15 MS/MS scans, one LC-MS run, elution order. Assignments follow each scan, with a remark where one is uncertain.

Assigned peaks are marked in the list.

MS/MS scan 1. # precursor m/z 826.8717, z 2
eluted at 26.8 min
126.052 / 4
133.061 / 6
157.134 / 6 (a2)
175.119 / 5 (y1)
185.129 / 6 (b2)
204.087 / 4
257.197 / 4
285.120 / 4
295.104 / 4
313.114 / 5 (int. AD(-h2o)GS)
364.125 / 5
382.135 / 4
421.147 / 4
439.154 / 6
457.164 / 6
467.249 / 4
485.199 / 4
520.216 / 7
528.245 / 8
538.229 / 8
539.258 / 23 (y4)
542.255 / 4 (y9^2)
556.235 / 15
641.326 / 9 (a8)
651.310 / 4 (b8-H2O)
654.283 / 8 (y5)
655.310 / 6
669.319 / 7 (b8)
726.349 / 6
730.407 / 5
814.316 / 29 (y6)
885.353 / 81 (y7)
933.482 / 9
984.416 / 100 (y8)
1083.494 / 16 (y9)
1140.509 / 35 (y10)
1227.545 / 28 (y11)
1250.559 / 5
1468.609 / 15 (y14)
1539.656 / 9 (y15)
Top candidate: IAD(-h2o)GSSGVVAC(cam)DSYNR [75%] or IADGS(-h2o)SGVVAC(cam)DSYNR [15%]
These differ only in where the modification sits.

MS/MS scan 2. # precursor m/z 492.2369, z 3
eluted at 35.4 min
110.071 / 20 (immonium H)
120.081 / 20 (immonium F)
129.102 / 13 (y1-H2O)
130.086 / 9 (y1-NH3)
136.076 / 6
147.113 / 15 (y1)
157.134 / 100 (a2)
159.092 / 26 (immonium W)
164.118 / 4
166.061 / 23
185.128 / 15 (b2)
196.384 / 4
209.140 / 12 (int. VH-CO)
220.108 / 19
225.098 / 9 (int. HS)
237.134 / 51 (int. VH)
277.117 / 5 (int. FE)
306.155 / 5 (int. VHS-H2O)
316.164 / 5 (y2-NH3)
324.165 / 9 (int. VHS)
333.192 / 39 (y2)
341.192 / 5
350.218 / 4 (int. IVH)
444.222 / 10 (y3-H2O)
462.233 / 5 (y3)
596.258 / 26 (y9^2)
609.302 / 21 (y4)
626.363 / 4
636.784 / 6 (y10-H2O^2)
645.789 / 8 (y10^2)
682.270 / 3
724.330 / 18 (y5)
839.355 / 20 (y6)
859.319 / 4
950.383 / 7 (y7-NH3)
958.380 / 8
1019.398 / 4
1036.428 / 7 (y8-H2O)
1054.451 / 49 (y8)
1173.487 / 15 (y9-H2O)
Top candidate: AIVHSQN(deam)DFEWK [98%]
Chemical formula: C67H95N17O21 | Precursor error: +0.0 ppm | Intensity explained: 87% | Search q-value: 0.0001 | Order not shown by the fragments: A1-I2, S5-Q6

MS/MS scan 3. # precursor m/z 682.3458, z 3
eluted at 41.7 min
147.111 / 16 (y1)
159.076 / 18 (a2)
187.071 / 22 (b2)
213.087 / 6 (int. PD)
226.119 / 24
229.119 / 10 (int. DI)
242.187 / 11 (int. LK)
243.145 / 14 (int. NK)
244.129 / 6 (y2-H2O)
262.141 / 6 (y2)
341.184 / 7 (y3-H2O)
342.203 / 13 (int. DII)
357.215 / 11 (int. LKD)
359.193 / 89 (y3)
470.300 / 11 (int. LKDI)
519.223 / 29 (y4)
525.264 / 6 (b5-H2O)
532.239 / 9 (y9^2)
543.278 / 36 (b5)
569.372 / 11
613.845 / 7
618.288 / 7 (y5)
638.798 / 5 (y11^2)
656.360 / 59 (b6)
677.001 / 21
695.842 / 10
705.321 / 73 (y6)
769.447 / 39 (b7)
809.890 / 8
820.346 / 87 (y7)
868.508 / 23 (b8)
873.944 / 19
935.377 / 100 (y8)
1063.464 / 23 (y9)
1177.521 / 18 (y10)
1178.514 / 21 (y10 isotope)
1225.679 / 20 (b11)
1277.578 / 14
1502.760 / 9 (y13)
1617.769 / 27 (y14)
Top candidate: DALKDIIVNKDN(deam)SVC(cam)PDK [99%]
Chemical formula: C86H145N23O32S | Precursor error: +0.4 ppm | Intensity explained: 88% | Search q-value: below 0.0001 | Order not shown by the fragments: D1-A2, L3-K4

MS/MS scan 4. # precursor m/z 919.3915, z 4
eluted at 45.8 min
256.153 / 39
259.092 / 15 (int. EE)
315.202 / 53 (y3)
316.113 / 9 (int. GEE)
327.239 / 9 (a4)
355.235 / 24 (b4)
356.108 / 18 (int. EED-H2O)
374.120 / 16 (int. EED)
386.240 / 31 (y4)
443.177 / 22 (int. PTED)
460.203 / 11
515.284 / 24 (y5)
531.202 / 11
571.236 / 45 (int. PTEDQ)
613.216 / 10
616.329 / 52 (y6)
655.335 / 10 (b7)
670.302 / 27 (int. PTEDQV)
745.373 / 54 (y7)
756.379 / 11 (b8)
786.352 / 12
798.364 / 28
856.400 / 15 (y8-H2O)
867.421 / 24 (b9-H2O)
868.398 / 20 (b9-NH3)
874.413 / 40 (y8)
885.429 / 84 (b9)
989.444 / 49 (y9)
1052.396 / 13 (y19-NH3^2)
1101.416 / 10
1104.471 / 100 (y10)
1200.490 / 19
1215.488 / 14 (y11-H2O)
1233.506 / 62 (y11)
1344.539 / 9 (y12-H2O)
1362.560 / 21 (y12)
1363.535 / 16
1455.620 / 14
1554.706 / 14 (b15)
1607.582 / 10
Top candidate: AAIVN(deam)GQTEPTEDQVQAGEEDEEEDDEETEAAPK [80%] or AAIVNGQ(deam)TEPTEDQVQAGEEDEEEDDEETEAAPK [5%]
These differ only in where the modification sits.

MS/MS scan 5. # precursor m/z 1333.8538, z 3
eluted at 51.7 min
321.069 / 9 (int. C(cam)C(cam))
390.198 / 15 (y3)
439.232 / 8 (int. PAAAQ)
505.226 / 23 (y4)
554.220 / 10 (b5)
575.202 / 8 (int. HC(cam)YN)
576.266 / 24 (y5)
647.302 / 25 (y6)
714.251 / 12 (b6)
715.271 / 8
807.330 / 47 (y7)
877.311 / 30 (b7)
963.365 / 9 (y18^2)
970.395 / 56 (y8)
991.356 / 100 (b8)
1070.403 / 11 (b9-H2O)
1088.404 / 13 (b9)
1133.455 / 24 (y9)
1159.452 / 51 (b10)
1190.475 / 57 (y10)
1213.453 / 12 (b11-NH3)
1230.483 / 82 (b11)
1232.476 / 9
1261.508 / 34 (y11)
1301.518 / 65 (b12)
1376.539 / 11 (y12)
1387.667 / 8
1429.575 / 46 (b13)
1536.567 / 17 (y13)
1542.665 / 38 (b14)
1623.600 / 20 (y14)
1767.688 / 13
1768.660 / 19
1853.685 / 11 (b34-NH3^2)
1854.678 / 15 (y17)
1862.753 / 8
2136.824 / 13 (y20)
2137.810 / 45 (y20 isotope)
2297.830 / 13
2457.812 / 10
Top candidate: DDSVHC(cam)YNPAAAQIC(cam)C(cam)PNASGSSC(cam)DAGYYC(cam)AADNEK at M+1 [95%] or DDSVHC(cam)YNPAAAQIC(cam)C(cam)PN(deam)ASGSSC(cam)DAGYYC(cam)AADNEK [5%]
The extra dalton could be deamidation or an isotope peak.
Chemical formula: C160H236N48O63S5 | Intensity explained: 92% | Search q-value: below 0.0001 | Order not shown by the fragments: D1-H5, P17-N18, S20-S22, N34-K36

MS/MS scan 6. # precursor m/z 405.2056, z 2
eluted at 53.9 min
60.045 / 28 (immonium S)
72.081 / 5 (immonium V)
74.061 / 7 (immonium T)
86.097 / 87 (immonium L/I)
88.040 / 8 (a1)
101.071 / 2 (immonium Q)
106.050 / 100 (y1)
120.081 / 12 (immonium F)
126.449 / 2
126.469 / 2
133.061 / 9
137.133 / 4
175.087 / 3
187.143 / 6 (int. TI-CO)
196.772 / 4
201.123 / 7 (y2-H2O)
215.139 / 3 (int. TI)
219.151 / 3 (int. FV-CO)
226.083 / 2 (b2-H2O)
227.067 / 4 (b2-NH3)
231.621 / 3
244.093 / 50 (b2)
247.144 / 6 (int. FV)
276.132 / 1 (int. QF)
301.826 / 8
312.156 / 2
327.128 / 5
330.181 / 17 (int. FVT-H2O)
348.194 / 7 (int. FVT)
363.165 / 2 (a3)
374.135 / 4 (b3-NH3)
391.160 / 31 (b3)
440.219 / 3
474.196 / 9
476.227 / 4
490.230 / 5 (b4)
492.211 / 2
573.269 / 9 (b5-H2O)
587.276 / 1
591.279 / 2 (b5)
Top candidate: DQFVTIS [98%]
Chemical formula: C36H56N8O13 | Precursor error: -0.0 ppm | Intensity explained: 87% | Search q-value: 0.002 | Order not shown by the fragments: D1-Q2

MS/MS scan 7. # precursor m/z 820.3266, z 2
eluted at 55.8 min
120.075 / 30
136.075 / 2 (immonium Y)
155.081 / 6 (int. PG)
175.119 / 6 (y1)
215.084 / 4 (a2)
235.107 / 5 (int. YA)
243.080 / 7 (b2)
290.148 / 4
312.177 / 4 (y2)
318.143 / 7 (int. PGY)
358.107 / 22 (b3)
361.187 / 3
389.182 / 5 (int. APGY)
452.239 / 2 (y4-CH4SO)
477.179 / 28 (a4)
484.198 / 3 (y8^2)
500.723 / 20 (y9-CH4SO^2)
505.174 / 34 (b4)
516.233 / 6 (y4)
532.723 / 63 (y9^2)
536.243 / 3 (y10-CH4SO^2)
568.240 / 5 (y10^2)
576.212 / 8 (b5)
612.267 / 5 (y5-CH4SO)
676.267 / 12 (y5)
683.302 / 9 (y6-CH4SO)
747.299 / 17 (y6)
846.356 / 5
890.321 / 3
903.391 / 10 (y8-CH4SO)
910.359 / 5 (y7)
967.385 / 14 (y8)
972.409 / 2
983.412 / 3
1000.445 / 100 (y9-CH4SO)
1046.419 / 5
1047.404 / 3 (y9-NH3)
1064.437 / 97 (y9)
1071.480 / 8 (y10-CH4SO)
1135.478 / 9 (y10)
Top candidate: C(pyrocam)VDFAPGYAC(cam)GM(ox)HR [75%]

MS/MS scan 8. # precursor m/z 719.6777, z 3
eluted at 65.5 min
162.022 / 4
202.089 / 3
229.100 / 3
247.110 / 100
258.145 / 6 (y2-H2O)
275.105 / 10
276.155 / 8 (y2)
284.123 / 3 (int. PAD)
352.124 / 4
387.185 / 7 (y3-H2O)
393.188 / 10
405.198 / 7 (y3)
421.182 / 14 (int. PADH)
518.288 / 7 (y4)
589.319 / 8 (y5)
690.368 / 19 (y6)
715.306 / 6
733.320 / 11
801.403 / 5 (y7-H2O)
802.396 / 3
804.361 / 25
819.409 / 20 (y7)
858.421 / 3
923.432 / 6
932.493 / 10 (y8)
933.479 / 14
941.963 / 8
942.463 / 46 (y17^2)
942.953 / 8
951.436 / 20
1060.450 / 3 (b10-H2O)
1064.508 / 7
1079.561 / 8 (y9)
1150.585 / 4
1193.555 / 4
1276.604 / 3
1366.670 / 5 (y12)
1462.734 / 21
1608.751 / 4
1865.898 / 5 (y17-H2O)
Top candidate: C(cam)LPADHPSQ(deam)AFLETALEEK [80%]

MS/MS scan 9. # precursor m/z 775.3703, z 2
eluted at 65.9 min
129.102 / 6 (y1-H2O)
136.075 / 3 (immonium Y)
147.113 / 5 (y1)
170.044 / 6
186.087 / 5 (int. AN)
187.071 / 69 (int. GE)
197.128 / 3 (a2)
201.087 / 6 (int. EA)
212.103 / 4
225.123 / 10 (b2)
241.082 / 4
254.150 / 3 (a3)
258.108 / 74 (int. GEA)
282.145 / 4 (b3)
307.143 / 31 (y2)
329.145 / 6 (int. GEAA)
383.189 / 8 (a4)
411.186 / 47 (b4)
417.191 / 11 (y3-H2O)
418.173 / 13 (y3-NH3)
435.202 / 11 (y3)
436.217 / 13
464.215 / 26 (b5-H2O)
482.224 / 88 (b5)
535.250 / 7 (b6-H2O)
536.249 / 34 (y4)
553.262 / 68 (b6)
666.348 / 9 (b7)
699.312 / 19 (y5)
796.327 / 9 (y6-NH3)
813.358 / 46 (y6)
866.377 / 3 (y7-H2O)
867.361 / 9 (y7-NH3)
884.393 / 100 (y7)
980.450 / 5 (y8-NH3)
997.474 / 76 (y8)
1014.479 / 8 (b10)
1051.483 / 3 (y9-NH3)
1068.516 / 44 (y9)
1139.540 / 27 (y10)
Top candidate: (pyro)-ELGEAALANYTQC(cam)K [75%]

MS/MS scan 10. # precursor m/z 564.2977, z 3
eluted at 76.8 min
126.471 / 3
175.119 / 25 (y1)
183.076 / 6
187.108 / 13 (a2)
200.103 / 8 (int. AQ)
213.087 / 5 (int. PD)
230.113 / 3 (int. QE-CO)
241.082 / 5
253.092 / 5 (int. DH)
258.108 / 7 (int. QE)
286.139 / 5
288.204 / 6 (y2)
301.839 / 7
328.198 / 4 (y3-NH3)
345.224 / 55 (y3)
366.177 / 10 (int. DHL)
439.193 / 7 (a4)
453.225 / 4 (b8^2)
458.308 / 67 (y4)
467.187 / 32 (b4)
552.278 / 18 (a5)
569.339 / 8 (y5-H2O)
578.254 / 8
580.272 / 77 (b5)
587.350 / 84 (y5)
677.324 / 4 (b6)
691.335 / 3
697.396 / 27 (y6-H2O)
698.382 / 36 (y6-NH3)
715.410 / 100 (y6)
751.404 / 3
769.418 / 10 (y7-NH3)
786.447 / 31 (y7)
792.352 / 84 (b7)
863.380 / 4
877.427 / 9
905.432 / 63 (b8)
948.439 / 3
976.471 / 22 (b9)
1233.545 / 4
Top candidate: DVDHLPDLAQELGIR [99%]
Chemical formula: C73H119N21O25 | Precursor error: +1.6 ppm | Intensity explained: 93% | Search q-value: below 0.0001 | Order not shown by the fragments: D1-H4

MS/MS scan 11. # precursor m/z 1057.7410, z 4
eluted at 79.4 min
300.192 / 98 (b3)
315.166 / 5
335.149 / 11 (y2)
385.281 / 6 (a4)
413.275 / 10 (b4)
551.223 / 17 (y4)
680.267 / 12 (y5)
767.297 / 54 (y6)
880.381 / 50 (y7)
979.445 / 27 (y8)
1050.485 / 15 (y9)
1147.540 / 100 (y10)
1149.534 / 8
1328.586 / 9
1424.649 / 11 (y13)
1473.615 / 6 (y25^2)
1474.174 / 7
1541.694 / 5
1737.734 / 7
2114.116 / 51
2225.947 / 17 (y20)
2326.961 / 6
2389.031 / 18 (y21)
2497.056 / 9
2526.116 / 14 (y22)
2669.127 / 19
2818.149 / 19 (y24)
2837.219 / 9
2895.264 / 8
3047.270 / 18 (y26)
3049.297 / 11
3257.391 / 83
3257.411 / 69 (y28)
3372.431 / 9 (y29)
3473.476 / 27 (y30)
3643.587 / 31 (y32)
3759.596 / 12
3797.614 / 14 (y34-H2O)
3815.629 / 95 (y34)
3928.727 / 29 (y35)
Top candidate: SVLIGN(deam)GLTDPLTQYEHYRPMAC(cam)GEGGYPAVLSESEC(cam)R [80%]

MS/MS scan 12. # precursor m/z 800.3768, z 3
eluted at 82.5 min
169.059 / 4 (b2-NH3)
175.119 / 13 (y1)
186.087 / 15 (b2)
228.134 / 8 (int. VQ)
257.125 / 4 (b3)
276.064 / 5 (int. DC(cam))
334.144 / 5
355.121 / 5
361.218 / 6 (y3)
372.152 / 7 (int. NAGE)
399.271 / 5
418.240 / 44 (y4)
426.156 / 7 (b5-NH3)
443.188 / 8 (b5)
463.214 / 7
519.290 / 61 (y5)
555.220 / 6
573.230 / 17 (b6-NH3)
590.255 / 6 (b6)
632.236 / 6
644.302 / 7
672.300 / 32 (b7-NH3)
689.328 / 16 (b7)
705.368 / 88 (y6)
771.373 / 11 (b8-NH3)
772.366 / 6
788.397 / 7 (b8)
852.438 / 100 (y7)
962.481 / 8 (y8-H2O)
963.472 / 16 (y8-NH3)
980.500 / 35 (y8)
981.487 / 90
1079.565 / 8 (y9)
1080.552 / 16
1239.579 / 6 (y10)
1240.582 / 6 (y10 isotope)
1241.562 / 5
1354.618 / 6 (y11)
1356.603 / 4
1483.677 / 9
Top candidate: ANAGEFVVQ(deam)GADC(cam)VQFWTGSVR [50%] or ANAGEFVVQGADC(cam)VQFWTGSVR at M+1 [35%] or ANAGEFVVQGADC(cam)VQ(deam)FWTGSVR [5%]

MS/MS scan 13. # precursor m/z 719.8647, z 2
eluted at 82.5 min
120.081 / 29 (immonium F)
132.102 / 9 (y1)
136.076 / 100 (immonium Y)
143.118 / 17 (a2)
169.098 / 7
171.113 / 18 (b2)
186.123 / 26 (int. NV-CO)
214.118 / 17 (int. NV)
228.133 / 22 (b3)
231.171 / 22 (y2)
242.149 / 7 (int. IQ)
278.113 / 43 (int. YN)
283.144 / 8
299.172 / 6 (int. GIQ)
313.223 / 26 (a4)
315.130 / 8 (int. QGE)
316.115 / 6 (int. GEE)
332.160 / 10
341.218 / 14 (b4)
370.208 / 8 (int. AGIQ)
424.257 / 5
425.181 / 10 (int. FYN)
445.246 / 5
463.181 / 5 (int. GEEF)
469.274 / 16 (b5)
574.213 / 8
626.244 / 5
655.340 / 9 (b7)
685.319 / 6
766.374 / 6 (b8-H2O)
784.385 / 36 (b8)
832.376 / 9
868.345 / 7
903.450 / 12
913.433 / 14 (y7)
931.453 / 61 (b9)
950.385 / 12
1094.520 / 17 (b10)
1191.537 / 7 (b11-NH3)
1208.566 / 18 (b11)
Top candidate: VAGIQGEEFYNVL [99%]
Chemical formula: C66H99N15O21 | Precursor error: +0.6 ppm | Intensity explained: 86% | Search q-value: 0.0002 | Order not shown by the fragments: V1-A2

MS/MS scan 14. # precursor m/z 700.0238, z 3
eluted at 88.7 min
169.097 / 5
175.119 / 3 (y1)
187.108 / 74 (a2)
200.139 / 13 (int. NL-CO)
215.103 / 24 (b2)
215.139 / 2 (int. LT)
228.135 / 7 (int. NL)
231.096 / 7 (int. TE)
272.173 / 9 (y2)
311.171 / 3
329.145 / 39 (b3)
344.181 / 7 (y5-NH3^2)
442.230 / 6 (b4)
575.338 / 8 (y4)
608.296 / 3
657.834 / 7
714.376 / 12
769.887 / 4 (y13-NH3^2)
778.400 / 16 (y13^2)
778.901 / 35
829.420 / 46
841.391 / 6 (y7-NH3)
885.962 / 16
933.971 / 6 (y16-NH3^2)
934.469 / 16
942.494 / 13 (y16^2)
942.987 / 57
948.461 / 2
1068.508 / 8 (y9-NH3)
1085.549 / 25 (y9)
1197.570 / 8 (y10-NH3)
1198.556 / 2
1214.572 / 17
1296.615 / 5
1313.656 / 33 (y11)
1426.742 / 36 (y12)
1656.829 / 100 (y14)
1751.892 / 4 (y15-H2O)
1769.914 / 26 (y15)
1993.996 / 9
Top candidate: DVNLTEIVENIN(-nh3)GEFRPR [60%]

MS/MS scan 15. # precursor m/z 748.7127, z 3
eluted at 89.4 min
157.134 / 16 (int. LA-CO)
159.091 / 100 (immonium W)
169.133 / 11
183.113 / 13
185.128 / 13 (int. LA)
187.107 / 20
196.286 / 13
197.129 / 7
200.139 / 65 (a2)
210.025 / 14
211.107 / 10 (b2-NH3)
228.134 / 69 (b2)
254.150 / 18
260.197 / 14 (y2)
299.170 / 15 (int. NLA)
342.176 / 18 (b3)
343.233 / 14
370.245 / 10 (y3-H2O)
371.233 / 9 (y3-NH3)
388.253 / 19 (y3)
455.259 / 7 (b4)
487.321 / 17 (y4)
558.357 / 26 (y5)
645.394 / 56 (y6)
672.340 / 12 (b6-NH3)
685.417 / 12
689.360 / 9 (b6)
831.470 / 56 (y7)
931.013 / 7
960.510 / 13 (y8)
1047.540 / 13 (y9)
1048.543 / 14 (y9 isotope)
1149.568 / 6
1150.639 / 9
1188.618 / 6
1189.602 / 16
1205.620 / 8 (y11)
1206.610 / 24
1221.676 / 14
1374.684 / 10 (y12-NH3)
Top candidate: NLNLAYYWGTSEWSAVQIK at M+1 [99%]
Chemical formula: C105H151N25O30 | Intensity explained: 75% | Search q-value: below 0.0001 | Order not shown by the fragments: N1-L2, A5-Y6, Y7-W8, G9-T10, I18-K19

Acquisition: Organism: Sordaria macrospora. Sample conditions: strain: R19027 (wild type); genotype: wild type; genome: PRJNA391581; material: mycelium; time: 7 days; medium: BMM liquid medium; method: trypsin digestion, pH 8. The proteins underwent trypsin digestion.